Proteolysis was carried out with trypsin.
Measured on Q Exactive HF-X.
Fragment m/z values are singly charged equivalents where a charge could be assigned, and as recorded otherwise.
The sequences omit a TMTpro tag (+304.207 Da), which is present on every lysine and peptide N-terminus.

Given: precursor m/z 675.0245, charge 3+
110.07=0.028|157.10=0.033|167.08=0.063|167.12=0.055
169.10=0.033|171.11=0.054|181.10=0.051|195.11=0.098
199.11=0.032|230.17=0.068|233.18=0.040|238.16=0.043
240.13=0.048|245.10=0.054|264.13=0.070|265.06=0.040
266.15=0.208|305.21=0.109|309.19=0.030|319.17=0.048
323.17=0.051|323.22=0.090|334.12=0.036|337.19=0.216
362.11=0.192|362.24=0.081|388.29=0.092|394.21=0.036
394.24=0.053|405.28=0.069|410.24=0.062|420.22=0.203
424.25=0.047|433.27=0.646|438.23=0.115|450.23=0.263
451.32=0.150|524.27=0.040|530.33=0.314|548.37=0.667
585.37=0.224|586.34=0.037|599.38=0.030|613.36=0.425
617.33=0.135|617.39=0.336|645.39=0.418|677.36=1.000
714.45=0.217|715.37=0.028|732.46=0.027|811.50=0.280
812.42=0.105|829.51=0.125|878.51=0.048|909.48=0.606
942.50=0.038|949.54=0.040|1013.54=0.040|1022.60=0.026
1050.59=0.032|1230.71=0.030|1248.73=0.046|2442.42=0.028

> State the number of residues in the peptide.
The peptide has 14 residues.

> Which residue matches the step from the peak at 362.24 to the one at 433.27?
The residue matching the gap of 71.03 is alanine (A), residue mass 71.04.

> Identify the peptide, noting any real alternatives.
GAPM[Oxidation]PPAATPPS[Phospho]PK
Conf.: 0.99

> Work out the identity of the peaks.
167.12 (internal PP-CO) | 169.10 (internal AP) | 171.11 (internal TP-CO) | 181.10 (internal TP-H2O) | 195.11 (internal PP) | 199.11 (internal TP) | 240.13 (internal PAA) | 245.10 (internal PM[Oxidation]) | 265.06 (internal PS[Phospho]) | 266.15 (internal PPA) | 305.21 (whole tag) | 337.19 (internal PPAA) | 362.11 (internal PPS[Phospho]) | 362.24 (b1) | 405.28 (a2) | 433.27 (b2) | 438.23 (internal PPAAT) | 451.32 (y1) | 530.33 (b3) | 548.37 (y2) | 613.36 (b4-CH4SO) | 617.39 (y3-H3PO4) | 677.36 (b4) | 714.45 (y4-H3PO4) | 715.37 (y3) | 811.50 (y5-H3PO4) | 812.42 (y4) | 878.51 (b7-CH4SO) | 909.48 (y5) | 942.50 (b7) | 949.54 (b8-CH4SO) | 1013.54 (b8) | 1050.59 (b9-CH4SO) | 1248.73 (y10-H3PO4)

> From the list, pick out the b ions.
b1, b2, b3, b4, b7 and b8.

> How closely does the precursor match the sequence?
Theoretical m/z = 675.0242, thus error = +0.5 ppm.

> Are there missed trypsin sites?
There are none.

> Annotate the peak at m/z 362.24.
The annotation at m/z 362.24 is b1, which stands for the first residue (G), charge 1+.